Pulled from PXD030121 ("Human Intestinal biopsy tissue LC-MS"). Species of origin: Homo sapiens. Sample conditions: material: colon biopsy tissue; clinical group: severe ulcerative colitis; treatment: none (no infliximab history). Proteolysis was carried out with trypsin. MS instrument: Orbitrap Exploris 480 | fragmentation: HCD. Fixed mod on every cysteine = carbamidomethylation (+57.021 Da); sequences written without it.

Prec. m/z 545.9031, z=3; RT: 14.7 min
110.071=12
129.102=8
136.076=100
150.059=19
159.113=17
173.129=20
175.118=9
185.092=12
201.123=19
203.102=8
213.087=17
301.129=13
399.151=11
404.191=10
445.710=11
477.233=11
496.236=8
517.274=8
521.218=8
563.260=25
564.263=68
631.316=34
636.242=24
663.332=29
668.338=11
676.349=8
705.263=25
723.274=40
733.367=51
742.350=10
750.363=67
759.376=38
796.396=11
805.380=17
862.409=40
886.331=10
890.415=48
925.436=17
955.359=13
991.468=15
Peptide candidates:
- HYGYN(+0.98)SYSVSNSEK 98%
Modified residues: deamidation on N5
Theoretical neutral mass: 1634.6849 Da
Share of listed intensity explained: 46%
Bonds covered: 8 of 13
Protein match: Cathepsin B (CTSB, P07858)
Neutral mass: 1634.687 Da
Residues whose order the peaks leave open: H1-Y2, G3-Y4, N11-K14
Peaks accounted for: imm(H) (110.071), y1-H2O (129.102), imm(Y) (136.076), b2 (301.129), y4 (477.233), b4 (521.218), y5 (564.263), b5 (636.242), y6 (663.332), b6-H2O (705.263), b6 (723.274), y7 (750.363), b7 (886.331), b8-H2O (955.359)